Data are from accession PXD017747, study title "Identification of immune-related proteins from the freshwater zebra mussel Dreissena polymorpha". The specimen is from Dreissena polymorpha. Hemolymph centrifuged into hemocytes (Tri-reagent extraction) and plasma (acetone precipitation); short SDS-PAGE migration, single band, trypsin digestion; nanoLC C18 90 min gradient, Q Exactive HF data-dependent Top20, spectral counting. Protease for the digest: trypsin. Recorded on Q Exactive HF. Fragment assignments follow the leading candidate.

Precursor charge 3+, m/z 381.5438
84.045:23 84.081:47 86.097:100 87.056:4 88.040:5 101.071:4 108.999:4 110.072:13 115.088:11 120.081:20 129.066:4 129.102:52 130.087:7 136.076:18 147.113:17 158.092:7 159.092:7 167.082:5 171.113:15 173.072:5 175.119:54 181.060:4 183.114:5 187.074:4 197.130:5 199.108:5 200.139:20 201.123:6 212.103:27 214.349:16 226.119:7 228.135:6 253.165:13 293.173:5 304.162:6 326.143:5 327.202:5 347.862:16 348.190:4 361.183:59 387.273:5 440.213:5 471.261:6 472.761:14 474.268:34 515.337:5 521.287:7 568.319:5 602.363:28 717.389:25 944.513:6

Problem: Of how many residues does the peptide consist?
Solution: 10 amino acid residues.

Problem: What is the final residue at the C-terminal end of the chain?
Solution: Arginine [R].

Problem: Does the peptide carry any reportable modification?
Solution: No, nothing to report.

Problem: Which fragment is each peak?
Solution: 175.119: y1+ +R, 304.162: y2+ +E, 361.183: y3+ +G, 474.268: y4+ +L, 602.363: y5+ +K, 717.389: y6+ +D, 944.513: y8+ +NL, 472.761: y8++, 521.287: y9++ +P, 347.862: y9+++, 199.108: b2+ +TP, 158.092: y1-NH3+, 293.173: y5-NH3++, 171.113: a2+, 200.139: internal NL-CO, 212.103: internal PN, 228.135: internal NL, 440.213: internal PNLD, 84.045: imm E-H2O, 84.081: imm K-NH3, 86.097: imm L/I, 87.056: imm N, 88.040: imm D

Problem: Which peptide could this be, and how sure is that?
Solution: TPNLDKLGER
Reliability: 99%